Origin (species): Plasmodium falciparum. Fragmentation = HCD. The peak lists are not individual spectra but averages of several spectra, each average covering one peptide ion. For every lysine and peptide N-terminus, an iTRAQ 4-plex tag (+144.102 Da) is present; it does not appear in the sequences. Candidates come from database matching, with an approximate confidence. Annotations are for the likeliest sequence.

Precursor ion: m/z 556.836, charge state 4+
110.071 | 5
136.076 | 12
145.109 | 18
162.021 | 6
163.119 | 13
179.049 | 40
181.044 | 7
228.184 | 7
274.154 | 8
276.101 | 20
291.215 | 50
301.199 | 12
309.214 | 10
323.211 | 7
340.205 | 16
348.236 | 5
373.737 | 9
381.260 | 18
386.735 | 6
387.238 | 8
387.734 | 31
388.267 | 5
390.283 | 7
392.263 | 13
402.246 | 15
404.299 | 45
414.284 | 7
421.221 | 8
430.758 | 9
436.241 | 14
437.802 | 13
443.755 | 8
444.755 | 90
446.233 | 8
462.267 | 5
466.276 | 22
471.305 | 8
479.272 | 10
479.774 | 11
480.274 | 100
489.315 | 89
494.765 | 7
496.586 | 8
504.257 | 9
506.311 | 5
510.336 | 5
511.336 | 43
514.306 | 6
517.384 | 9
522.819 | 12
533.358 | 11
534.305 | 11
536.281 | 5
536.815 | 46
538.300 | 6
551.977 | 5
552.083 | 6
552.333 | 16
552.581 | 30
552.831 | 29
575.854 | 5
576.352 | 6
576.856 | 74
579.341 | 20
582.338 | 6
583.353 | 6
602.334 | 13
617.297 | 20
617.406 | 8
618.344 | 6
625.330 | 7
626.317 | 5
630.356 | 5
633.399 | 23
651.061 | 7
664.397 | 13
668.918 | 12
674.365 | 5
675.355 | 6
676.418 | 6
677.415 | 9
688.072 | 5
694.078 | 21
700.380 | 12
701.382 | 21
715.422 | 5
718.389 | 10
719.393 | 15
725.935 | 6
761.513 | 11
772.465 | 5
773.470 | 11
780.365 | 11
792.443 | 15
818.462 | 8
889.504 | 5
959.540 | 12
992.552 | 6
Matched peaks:
y1 +K	291.215
y2 +T	392.263
y3 +P	489.315
y4 +K	761.513
y4^2+	381.260
y5^2+ +I	437.802
y6^2+ +F	511.336
y7^2+ +M	576.856
y8^2+ +L	633.399
y9^2+ +A	668.918
y10^2+ +N	725.935
y13^3+ +KVE	651.061
b1 +E	274.154
b3^2+ +KV	323.211
b4^2+ +E	387.734
b5^2+ +N	444.755
b6 +A	959.540
b6^2+	480.274
b7^2+ +L	536.815
b8^2+ +M	602.334
b11^3+ +FIK	579.341
y3-H2O	471.305
b5-NH3^2+	436.241
precursor-H2O^4+	552.333
precursor-NH3^4+	552.581
int(FIK)	533.358
int(MFIK)	664.397
tag ion	145.109
precursor-NH3^4+ M+1	552.831
Top hit: EKVENALMFIKPTK (confidence 99%)
Mods: only the fixed ones | Elemental formula: C91[13C]12H174N22[15N]4O25S | Intensity explained: 55% | Bonds covered: 12 of 13 | Residues whose order the peaks leave open: K2-V3